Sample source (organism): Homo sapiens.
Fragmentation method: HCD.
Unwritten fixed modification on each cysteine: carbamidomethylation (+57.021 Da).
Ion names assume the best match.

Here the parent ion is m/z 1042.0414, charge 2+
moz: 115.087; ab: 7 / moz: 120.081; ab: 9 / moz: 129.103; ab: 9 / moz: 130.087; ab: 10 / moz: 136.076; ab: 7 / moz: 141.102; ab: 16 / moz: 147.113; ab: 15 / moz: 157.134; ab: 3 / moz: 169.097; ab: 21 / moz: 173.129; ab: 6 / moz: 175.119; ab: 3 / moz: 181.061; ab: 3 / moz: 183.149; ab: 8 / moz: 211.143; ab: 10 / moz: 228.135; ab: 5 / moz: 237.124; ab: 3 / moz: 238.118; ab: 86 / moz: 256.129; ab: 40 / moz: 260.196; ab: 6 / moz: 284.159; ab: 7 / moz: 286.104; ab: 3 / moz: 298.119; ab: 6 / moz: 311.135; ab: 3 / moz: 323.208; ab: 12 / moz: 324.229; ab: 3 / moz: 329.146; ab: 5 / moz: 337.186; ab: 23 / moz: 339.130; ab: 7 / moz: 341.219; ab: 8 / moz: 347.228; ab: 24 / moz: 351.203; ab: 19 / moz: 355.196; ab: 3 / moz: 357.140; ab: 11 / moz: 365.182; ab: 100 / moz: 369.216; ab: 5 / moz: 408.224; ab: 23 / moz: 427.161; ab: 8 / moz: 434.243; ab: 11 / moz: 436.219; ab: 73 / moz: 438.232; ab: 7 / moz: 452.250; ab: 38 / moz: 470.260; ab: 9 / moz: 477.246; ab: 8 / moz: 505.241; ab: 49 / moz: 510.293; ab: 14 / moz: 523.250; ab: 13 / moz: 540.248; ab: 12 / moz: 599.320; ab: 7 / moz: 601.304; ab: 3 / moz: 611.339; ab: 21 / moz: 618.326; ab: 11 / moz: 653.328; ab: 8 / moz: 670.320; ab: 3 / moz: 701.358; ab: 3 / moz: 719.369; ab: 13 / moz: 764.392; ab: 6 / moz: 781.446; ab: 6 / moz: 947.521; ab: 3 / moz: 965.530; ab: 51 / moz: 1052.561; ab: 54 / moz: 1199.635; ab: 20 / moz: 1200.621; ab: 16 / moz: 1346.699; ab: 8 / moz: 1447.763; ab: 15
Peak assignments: 147.11: y1 +K, 260.20: y2 +L, 347.23: y3 +S, 510.29: y4 +Y, 611.34: y5 +T, 781.45: y7 +GL, 965.53: y9 +PS, 1052.56: y10 +S, 1199.64: y11 +F, 1346.70: y12 +F, 365.18: b4, 436.22: b5 +A, 523.25: b6 +S, 129.10: y1-H2O, 130.09: y1-NH3, 947.52: y9-H2O, 505.24: b6-H2O, 618.33: b7-H2O, 719.37: b8-H2O, 337.19: a4, 408.22: a5, 141.10: internal PA-CO, 169.10: internal PA, 238.12: internal PAS-H2O, 256.13: internal PAS, 329.15: internal SPSG, 355.20: internal VPAS, 369.22: internal PASI, 470.26: internal PASIT, 120.08: immonium F, 136.08: immonium Y
First choice: [Gln->pyro-Glu]-QGVPASITFFSPSGLTYSLK [99%]
Molecular formula: C98H147N21O29 | Precursor error: +0.4 ppm | Intensity explained: 73% | Backbone bonds with an ion: 13 of 19 | Protein's organism: Homo sapiens | Measured neutral mass: 2082.068 Da